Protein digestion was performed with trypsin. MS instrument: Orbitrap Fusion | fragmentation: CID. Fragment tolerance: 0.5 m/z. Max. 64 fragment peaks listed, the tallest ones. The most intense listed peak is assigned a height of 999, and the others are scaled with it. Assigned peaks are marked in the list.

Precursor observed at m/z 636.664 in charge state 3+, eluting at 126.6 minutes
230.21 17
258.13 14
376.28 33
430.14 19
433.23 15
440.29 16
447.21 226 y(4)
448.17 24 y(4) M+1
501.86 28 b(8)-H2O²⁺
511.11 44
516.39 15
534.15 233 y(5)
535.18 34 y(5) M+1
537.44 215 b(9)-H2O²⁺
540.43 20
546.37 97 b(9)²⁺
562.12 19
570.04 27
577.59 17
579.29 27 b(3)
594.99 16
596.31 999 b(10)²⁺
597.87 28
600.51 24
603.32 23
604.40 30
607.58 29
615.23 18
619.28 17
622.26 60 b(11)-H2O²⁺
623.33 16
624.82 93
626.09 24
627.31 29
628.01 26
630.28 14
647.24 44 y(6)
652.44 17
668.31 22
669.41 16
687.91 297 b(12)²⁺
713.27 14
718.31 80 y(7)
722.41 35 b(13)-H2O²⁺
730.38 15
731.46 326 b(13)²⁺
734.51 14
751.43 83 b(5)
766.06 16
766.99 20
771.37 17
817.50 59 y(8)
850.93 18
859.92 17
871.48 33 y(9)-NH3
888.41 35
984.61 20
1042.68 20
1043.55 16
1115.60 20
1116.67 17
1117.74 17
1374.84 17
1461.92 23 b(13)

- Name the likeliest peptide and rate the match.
  1. [TMT6plex]-TTFTAPATAVALSPC[Carbamidomethyl]GN (99%)